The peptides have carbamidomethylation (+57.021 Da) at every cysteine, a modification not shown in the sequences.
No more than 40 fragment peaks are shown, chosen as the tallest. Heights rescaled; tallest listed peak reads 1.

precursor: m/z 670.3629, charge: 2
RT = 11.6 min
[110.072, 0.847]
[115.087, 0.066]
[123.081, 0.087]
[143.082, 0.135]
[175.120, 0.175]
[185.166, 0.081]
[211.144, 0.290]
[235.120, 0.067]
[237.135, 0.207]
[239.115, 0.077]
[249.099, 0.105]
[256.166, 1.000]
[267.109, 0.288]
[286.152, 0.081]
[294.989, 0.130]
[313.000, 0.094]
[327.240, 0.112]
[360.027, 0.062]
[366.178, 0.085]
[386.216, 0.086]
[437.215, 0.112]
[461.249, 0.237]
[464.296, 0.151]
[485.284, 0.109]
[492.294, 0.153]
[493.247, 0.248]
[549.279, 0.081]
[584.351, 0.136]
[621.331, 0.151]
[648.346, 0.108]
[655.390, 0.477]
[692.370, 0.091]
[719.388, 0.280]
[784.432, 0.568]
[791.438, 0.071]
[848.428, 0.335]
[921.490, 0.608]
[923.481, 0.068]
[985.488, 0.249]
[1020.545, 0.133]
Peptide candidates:
- AALVHEAVVM(ox)QR, probability 99%
Modifications: oxidation on M10 | Molecular formula: C57H98N18O17S | Precursor error: +2.6 ppm | Explained intensity: 87% | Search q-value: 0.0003 | Protein match: Large ribosomal subunit protein uL4 (rplD, A0A0K2G9L7) | Position in protein: 30-41 | Species: Nitrospira moscoviensis | Neutral mass: 1338.711 Da | Order not fixed by the main ion series: V9-Q11
Explained peaks:
[110.072, 0.847] <imm. H>
[115.087, 0.066] <a2>
[123.081, 0.087] <?>
[143.082, 0.135] <b2>
[175.120, 0.175] <y1>
[185.166, 0.081] <?>
[211.144, 0.290] <?>
[235.120, 0.067] <?>
[237.135, 0.207] <int VH>
[239.115, 0.077] <int HE-CO>
[249.099, 0.105] <int HE-H2O>
[256.166, 1.000] <b3>
[267.109, 0.288] <int HE>
[286.152, 0.081] <y2-NH3>
[294.989, 0.130] <?>
[313.000, 0.094] <?>
[327.240, 0.112] <?>
[360.027, 0.062] <?>
[366.178, 0.085] <int VHE>
[386.216, 0.086] <y3-CH4SO>
[437.215, 0.112] <int VHEA>
[461.249, 0.237] <y8-CH4SO++>
[464.296, 0.151] <a5>
[485.284, 0.109] <y4-CH4SO>
[492.294, 0.153] <b5>
[493.247, 0.248] <y8++>
[549.279, 0.081] <y4>
[584.351, 0.136] <y5-CH4SO>
[621.331, 0.151] <b6>
[648.346, 0.108] <y5>
[655.390, 0.477] <y6-CH4SO>
[692.370, 0.091] <b7>
[719.388, 0.280] <y6>
[784.432, 0.568] <y7-CH4SO>
[791.438, 0.071] <b8>
[848.428, 0.335] <y7>
[921.490, 0.608] <y8-CH4SO>
[923.481, 0.068] <?>
[985.488, 0.249] <y8>
[1020.545, 0.133] <?>

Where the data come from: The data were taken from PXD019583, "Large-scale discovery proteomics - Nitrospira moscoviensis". The analysed material came from Nitrospira moscoviensis. Sample details: strain: M-1; genome: NZ_CP011801.1; material: cells; medium: NOB mineral salts medium with nitrite; setting: membrane bioreactor, steady state; extract: membrane protein fraction (DDM solubilised). The digesting enzyme was trypsin. MS used: Q Exactive.